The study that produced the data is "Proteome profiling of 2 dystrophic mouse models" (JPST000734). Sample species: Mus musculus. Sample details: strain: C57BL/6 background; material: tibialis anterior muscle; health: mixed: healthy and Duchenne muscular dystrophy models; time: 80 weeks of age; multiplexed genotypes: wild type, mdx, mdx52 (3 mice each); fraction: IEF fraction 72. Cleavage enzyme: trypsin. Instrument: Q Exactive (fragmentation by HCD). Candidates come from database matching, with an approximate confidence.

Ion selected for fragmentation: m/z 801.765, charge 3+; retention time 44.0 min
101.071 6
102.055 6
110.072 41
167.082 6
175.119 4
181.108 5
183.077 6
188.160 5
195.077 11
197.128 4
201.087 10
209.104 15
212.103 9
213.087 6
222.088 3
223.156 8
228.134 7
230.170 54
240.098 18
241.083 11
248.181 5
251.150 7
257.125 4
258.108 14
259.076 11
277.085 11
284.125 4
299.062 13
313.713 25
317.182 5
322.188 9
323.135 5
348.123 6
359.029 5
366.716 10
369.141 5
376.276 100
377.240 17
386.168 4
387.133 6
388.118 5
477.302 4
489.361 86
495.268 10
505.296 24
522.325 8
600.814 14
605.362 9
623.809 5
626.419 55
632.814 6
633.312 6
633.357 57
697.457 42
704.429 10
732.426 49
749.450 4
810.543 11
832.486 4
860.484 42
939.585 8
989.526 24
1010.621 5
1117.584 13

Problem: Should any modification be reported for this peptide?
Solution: Yes, modified as follows: a TMT 6/10/11-plex tag on the N-terminus, oxidation on M8 and a TMT 6/10/11-plex tag on K16.

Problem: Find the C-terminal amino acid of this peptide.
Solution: Lysine (K).

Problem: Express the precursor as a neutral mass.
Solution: Neutral mass: 2402.273 Da; formula: (m/z − 1.00728) × 3.

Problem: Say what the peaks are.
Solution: 376.276 -> y1 +K(tmt); 489.361 -> y2 +L; 626.419 -> y3 +H; 313.713 -> y3²⁺; 697.457 -> y4 +A; 810.543 -> y5 +I; 939.585 -> y6 +E; 1010.621 -> y7 +A; 377.240 -> b1 +(tmt)-F; 505.296 -> b2 +Q; 633.357 -> b3 +Q; 732.426 -> b4 +V; 860.484 -> b5 +Q; 989.526 -> b6 +E; 1117.584 -> b7 +Q; 477.302 -> a2; 605.362 -> a3; 704.429 -> a4; 832.486 -> a5; 181.108 -> internal AH-CO; 183.077 -> internal EA-H2O; 201.087 -> internal EA; 209.104 -> internal AH; 223.156 -> internal HL-CO; 228.134 -> internal QV; 240.098 -> internal QE-H2O; 251.150 -> internal HL; 257.125 -> internal QQ; 258.108 -> internal QE; 259.076 -> internal M(ox)E-H2O; 277.085 -> internal M(ox)E; 322.188 -> internal IAH; 348.123 -> internal M(ox)EA; 386.168 -> internal QEQ; 101.071 -> immonium Q; 102.055 -> immonium E; 110.072 -> immonium H; 230.170 -> intact tag

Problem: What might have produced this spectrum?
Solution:
1) (tmt)-FQQVQEQM(ox)EAEIAHLK(tmt) (0.99)

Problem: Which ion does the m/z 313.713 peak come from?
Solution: The ion y3²⁺ gives the peak at m/z 313.713; it corresponds to the last 3 residues (HLK), charge 2+.

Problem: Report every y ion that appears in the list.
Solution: y1, y2, y3, y4, y5, y6 and y7.

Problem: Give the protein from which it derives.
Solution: Kinectin (Ktn1, Q61595), residues 411 to 426.